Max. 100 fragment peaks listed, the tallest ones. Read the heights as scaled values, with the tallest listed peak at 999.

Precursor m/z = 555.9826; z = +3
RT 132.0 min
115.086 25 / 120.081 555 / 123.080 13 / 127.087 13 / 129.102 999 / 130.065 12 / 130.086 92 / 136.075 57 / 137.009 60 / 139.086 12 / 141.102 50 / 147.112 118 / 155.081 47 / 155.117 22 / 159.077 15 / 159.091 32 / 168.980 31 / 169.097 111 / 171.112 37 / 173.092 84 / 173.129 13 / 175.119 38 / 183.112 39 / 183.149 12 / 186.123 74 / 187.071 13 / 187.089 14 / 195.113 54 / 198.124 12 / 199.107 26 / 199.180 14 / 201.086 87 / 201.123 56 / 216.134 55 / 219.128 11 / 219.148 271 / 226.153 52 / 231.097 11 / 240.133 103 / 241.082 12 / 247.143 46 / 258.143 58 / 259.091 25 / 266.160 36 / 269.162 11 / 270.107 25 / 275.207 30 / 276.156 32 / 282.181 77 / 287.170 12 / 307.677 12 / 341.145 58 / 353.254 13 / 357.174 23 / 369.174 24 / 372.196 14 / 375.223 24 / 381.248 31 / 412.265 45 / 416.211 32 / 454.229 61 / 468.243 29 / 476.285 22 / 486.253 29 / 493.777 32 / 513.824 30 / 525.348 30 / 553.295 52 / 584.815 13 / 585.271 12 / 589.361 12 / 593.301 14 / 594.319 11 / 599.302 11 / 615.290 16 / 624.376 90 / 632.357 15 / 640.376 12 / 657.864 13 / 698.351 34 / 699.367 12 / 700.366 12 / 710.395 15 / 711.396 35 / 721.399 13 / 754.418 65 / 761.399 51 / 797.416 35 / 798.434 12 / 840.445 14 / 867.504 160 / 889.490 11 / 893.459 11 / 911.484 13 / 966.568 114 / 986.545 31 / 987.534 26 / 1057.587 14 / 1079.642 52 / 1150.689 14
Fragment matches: 129.102 is y1-H2O | 120.081 is F immonium | 219.148 is a2 | 867.504 is y7 | 147.112 is y1 | 966.568 is y8 | 130.086 is y1-NH3 | 624.376 is y11++ | 282.181 is internal PAL | 754.418 is y6 | 341.145 is internal GDPA | 247.143 is b2 | 412.265 is y3 | 381.248 is internal PALV | 525.348 is y4 | 275.207 is y2 | 270.107 is internal GDP | 369.174 is internal VGDP | 710.395 is y13++ | 1150.689 is y10 | 640.376 is y5 | 700.366 is b7 | 198.124 is y3-NH3++
First choice: FVGDPALVLNDIHKK
Estimated confidence: confident
Modifications: none; Molecular formula: C77H124N20O21; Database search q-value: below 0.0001; Observed mass: 1664.926 Da

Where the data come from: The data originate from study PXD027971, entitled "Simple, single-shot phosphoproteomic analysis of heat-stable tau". Species in the dataset: Macaca mulatta and Rattus norvegicus. Experimental condition: material: dorsolateral prefrontal cortex; time: 28.6 years of age; age group: aged; extract: heat-stable fraction, total lysate (unenriched). The protease here was trypsin. Analysis was carried out on Q Exactive.